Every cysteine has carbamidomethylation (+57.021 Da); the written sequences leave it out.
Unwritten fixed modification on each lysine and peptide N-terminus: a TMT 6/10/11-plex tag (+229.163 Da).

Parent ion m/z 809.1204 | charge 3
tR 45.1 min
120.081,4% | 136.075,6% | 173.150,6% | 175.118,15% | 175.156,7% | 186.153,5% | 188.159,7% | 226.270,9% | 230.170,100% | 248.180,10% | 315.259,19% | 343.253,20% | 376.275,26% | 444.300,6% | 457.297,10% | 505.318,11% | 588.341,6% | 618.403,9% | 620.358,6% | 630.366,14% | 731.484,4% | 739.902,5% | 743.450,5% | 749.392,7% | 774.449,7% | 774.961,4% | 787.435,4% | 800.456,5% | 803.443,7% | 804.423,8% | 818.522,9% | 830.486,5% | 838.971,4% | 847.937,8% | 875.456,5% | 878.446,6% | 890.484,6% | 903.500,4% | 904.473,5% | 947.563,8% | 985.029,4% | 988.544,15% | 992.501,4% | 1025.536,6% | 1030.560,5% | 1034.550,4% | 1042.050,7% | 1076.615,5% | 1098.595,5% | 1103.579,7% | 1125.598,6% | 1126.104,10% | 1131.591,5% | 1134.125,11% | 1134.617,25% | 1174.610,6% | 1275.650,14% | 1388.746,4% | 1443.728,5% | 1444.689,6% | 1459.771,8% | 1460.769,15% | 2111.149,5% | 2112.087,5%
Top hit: LNYEENKEESLLEK [near certain]
Monoisotopic mass: 2424.3357 Da; Mass error: +1.5 ppm; Neutral mass: 2424.339 Da
Marked peaks:
120.081,4% (unknown) | 136.075,6% (Imm-Y) | 173.150,6% (unknown) | 175.118,15% (unknown) | 175.156,7% (unknown) | 186.153,5% (unknown) | 188.159,7% (unknown) | 226.270,9% (unknown) | 230.170,100% (tag ion) | 248.180,10% (unknown) | 315.259,19% (a1) | 343.253,20% (b1) | 376.275,26% (y1) | 444.300,6% (unknown) | 457.297,10% (b2) | 505.318,11% (y2) | 588.341,6% (unknown) | 618.403,9% (y3) | 620.358,6% (b3) | 630.366,14% (unknown) | 731.484,4% (y4) | 739.902,5% (b8^2) | 743.450,5% (unknown) | 749.392,7% (b4) | 774.449,7% (y9^2) | 774.961,4% (unknown) | 787.435,4% (unknown) | 800.456,5% (unknown) | 803.443,7% (precursor-17^3) | 804.423,8% (b9^2) | 818.522,9% (y5) | 830.486,5% (unknown) | 838.971,4% (y10^2) | 847.937,8% (b10^2) | 875.456,5% (unknown) | 878.446,6% (b5) | 890.484,6% (unknown) | 903.500,4% (y11^2) | 904.473,5% (b11^2) | 947.563,8% (y6) | 985.029,4% (y12^2) | 988.544,15% (unknown) | 992.501,4% (b6) | 1025.536,6% (b13^2) | 1030.560,5% (unknown) | 1034.550,4% (unknown) | 1042.050,7% (y13^2) | 1076.615,5% (y7) | 1098.595,5% (unknown) | 1103.579,7% (unknown) | 1125.598,6% (unknown) | 1126.104,10% (unknown) | 1131.591,5% (unknown) | 1134.125,11% (unknown) | 1134.617,25% (unknown) | 1174.610,6% (unknown) | 1275.650,14% (unknown) | 1388.746,4% (unknown) | 1443.728,5% (unknown) | 1444.689,6% (unknown) | 1459.771,8% (unknown) | 1460.769,15% (b8-18) | 2111.149,5% (unknown) | 2112.087,5% (unknown)

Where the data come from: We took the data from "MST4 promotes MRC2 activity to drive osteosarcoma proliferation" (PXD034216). The biological material was derived from Homo sapiens. The sample: strain: SaOS-2; material: osteosarcoma cells; tmt mix: MST4 overexpression and empty vector control, three replicates each. Proteins were subjected to digestion with trypsin. Fragmentation was carried out by HCD, with Orbitrap Fusion as the instrument.